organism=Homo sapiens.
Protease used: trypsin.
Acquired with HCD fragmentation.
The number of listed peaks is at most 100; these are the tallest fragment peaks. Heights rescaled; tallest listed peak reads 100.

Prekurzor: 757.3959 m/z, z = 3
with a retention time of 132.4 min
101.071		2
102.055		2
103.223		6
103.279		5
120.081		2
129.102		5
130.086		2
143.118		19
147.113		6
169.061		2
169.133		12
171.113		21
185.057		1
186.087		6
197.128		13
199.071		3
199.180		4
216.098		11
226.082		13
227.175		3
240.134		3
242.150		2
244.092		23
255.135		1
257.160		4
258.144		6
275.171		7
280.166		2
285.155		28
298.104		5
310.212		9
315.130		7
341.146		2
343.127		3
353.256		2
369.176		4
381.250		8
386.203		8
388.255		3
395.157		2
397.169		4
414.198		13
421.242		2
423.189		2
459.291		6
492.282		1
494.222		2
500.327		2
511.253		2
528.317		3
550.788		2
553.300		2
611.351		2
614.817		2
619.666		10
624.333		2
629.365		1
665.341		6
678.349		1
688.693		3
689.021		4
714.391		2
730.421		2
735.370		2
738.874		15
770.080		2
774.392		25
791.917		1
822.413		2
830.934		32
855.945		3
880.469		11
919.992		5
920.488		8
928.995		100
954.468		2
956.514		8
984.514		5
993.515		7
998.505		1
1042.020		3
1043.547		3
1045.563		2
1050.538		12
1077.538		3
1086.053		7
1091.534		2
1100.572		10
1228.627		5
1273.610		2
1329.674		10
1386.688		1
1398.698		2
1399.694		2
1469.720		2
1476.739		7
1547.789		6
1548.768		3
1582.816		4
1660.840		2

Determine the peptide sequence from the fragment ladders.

The precursor appears at m/z 757.3959 with charge 3+; its neutral mass is 2269.166 Da.

For the y series, read from the C-terminus and start from water plus a proton (19.018):
y1 147.113: +128.095 = K
y2 275.171: +128.058 = Q
y3 388.255: +113.084 = L/I
y4 459.291: +71.036 = A
y6 730.421: +271.130 = possibly D + R (order not shown)
y8 956.514: +226.093 = possibly E + P (order not shown)
y9 1043.547: +87.033 = S
y10 1100.572: +57.025 = G
y11 1228.627: +128.055 = Q
y12 1329.674: +101.047 = T
y13 1476.739: +147.065 = F
y14 1547.789: +71.050 = A
Whole peptide (MH+) minus the last y ion: 722.38 = residues not identified by this step

b ladder, read from the N-terminal end, beginning with a proton (1.007):
b2 171.113: +170.106 = possibly A + V, or G + L/I (order not shown)
b3 285.155: +114.042 = N
b4 414.198: +129.043 = E
b5 511.253: +97.055 = P

The complement of y 1547.789 lies 212.14 from b 511.253: possibly L/I + V (order not shown)

Sequence with mass gaps: [170.106]NEP[212.14]AFTQGS[226.093][271.130]ALQK. Read L as L or I.

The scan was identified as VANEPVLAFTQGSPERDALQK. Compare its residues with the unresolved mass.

VA weighs 170.106, for the gap of 170.106.
VL weighs 212.152, for the gap of 212.14.
PE weighs 226.095, for the gap of 226.093.
RD weighs 271.128, for the gap of 271.130.
Whole peptide: calculated 2269.170 Da, measured 2269.166.

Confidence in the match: confident, 99%
Fragment assignments:
mz,ion
101.071,immonium Q
102.055,immonium E
120.081,immonium F
129.102,y1-H2O
130.086,y1-NH3
143.118,a2
147.113,y1
169.133,int. PV-CO
171.113,b2
186.087,int. AN
197.128,int. PV
216.098,int. NE-CO
226.082,int. NE-H2O
242.150,int. LQ
244.092,int. NE
257.160,a3
258.144,y2-NH3
275.171,y2
285.155,b3
310.212,int. PVL
315.130,int. ANE
341.146,int. NEP
381.250,int. PVLA
386.203,a4
388.255,y3
397.169,b4-NH3
414.198,b4
459.291,y4
494.222,b5-NH3
511.253,b5
528.317,int. PVLAF
550.788,y10^2
614.817,y11^2
629.365,int. PVLAFT
665.341,y12^2
730.421,y6
738.874,y13^2
774.392,y14^2
830.934,y15^2
880.469,y16^2
919.992,y17-H2O^2
920.488,y17-NH3^2
928.995,y17^2
956.514,y8
984.514,y18-H2O^2
993.515,y18^2
998.505,b19^2
1042.020,y19-NH3^2
1043.547,y9
1050.538,y19^2
1077.538,y20-NH3^2
1086.053,y20^2
1100.572,y10
1228.627,y11
1329.674,y12
1476.739,y13
1547.789,y14